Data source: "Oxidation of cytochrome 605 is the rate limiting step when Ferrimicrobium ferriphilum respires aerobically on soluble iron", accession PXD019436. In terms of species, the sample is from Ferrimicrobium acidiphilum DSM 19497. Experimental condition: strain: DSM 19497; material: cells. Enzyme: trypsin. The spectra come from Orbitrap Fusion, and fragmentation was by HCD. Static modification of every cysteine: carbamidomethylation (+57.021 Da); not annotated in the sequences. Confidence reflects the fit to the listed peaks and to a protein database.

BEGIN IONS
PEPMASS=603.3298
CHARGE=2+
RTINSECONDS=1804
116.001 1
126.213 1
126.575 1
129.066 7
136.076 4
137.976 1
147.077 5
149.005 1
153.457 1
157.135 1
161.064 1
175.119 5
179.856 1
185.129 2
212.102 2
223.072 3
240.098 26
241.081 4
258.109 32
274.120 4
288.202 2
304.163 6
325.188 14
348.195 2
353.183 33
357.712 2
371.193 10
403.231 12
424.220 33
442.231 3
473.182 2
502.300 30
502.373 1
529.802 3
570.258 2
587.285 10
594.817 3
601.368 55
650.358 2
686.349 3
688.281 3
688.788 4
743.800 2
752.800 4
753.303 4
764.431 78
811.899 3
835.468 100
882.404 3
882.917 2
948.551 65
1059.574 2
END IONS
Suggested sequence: EQIAYVVVER (prob. 99%)
PTMs: none
Calculated monoisotopic mass: 1204.6452 Da
Mass error: -0.1 ppm
Explained intensity: 86%
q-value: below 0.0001
Fragment ions:
175.119  y(1)
304.163  y(2)
403.231  y(3)
502.300  y(4)
601.368  y(5)
764.431  y(6)
835.468  y(7)
948.551  y(8)
258.109  b(2)
371.193  b(3)
442.231  b(4)
529.802  y(9)-H2O^2
240.098  b(2)-H2O
241.081  b(2)-NH3
353.183  b(3)-H2O
424.220  b(4)-H2O
587.285  b(5)-H2O
686.349  b(6)-H2O
594.817  prec-NH3^2
157.135  int(IA-CO)
185.129  int(IA)
348.195  int(IAY)
136.076  immonium Y